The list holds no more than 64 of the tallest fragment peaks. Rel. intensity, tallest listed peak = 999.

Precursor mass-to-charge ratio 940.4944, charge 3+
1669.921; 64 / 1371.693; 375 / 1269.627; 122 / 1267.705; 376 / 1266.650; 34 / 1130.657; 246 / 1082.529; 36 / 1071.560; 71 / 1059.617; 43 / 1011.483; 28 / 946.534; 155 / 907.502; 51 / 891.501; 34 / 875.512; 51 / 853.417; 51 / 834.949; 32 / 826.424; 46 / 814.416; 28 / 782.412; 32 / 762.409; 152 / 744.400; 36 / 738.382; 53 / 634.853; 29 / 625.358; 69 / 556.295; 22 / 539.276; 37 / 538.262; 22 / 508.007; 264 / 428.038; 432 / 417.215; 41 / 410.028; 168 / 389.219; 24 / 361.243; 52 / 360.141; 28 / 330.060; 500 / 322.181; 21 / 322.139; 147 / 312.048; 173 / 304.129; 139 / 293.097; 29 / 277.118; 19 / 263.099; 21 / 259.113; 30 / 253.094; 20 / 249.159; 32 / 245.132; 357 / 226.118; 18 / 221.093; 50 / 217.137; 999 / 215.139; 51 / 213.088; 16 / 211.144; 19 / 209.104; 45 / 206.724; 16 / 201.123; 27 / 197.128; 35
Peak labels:
internal-TL-H2O: 197.13
internal-LS: 201.12
internal-HA: 209.10
internal-TL: 215.14
a(2): 217.14
internal-YG: 221.09
b(2): 245.13
internal-YGT-H2O: 304.13
internal-YGT: 322.14
internal-TEE: 360.14
y(3): 361.24
y(5): 625.36
y(6)-H2O: 744.40
y(6): 762.41
y(15) 2+: 834.95
y(7): 875.51
y(16) 2+: 891.50
y(8): 946.53
y(9): 1059.62
y(10): 1130.66
y(11): 1267.71
Interpretation: MIYGTLTEELSNTVHALALHTYTIK
Conf.: highly likely, 90%
Precursor error: +1.4 ppm; Backbone bonds with an ion: 11 of 24; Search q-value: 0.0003; Neutral mass: 2818.461 Da; Stretches of unproven order: M1-I2, Y3-E9, S11-V14, T21-Y22, T23-K25

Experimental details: Runs appear to be phosphoproteomic analyses (HAMMOC phosphopeptide enrichment) of Klebsiella pneumoniae and a magA-related sample. The digestion used trypsin.